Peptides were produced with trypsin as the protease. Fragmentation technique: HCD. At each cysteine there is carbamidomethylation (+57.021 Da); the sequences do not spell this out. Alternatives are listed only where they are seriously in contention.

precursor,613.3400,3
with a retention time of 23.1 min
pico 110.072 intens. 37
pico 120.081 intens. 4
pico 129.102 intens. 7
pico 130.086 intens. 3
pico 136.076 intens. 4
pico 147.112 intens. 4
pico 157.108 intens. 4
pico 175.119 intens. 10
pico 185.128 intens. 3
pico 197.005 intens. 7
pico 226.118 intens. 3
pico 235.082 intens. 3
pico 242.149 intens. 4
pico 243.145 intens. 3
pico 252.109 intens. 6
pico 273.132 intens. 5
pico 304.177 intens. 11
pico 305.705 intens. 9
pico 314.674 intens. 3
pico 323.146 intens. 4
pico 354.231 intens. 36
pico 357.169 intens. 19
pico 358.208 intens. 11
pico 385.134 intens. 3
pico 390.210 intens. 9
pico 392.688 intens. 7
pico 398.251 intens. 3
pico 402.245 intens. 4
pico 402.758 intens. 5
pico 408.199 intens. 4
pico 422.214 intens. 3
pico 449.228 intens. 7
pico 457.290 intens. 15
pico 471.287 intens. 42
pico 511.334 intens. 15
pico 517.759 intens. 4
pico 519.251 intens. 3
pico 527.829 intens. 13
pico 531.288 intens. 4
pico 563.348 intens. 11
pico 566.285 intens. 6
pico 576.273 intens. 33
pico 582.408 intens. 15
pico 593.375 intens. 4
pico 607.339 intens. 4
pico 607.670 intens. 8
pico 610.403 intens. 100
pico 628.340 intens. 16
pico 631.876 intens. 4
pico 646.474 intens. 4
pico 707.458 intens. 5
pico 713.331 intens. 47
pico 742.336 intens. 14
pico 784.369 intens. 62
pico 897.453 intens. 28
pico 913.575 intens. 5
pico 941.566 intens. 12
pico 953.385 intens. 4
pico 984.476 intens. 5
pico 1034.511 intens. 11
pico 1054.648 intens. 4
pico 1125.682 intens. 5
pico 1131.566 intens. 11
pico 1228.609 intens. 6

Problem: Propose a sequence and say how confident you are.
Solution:
#1 RQLIVPPHLAHGESGAR	almost certain

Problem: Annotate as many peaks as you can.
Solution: 110.072 [immonium H] | 157.108 [y1-H2O] | 175.119 [y1] | 185.128 [int(LA)] | 242.149 [int(QL)] | 305.705 [b5++] | 354.231 [b6++] | 357.169 [y7++] | 390.210 [y4] | 392.688 [y8++] | 398.251 [b3] | 402.758 [b7++] | 449.228 [y9++] | 471.287 [b8++] | 511.334 [b4] | 517.759 [y10++] | 519.251 [y5] | 527.829 [b9++] | 563.348 [b10++] | 566.285 [y11++] | 576.273 [y6] | 582.408 [a5] | 593.375 [b5-NH3] | 607.339 [precursor-H2O+++] | 607.670 [precursor-NH3+++] | 610.403 [b5] | 631.876 [b11++] | 707.458 [b6] | 713.331 [y7] | 784.369 [y8] | 897.453 [y9] | 913.575 [a8] | 941.566 [b8] | 1034.511 [y10] | 1054.648 [b9] | 1125.682 [b10] | 1131.566 [y11] | 1228.609 [y12]